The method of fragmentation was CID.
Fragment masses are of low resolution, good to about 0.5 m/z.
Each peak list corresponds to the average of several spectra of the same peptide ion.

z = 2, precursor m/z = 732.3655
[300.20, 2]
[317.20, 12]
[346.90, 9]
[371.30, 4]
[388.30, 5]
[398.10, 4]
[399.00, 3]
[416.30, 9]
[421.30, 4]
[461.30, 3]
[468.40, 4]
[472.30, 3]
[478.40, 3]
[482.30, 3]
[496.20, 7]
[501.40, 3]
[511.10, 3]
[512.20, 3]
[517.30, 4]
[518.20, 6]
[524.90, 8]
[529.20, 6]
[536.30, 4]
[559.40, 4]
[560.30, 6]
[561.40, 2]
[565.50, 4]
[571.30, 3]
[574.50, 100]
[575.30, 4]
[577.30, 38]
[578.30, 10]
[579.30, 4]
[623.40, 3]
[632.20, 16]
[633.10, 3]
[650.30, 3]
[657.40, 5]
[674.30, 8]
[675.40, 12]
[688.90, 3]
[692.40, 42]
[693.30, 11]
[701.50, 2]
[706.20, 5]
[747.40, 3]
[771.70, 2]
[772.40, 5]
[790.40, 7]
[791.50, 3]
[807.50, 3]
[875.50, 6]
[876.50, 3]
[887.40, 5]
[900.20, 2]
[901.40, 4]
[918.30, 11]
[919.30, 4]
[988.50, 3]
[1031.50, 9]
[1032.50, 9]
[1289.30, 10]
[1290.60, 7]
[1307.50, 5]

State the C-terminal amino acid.
Arginine, R.

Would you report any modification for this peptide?
No reportable modification.

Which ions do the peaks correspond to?
y(9)++	574.50
y(5)+	692.40
y(4)+	577.30
y(10)++	632.20
y(5)-NH3+	675.40
b(3)+	317.20
y(5)+ iso1	693.30
y(4)+ iso1	578.30
y(8)-NH3+	1031.50
b(4)+	416.30
y(8)++	524.90
y(5)-H2O+	674.30
y(6)-NH3+	790.40
b(5)+	529.20
y(4)-NH3+	560.30
b(6)+	657.40
a(4)+	388.30
b(7)+	772.40
b(8)+	887.40
b(4)-H2O+	398.10
y(7)++	468.40
y(4)-H2O+	559.40
y(3)+	478.40
y(3)-NH3+	461.30
y(6)-NH3+ iso1	791.50
y(6)+	807.50
b(5)-NH3+	512.20
a(5)+	501.40
y(11)++	688.90
b(3)-NH3+	300.20
y(4)-NH3+ iso1	561.40

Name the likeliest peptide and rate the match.
SNDVIQDDVFRR (high, 99%)

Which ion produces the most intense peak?
m/z 574.50 corresponds to y(9)++, i.e. the last 9 residues (VIQDDVFRR), charge 2+.

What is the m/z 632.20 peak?
The annotation at m/z 632.20 is y(10)++, which stands for the last 10 residues (DVIQDDVFRR), charge 2+.

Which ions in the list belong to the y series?
y3, y4, y5, y6, y7, y8, y9, y10 and y11.

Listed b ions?
b3, b4, b5, b6, b7 and b8.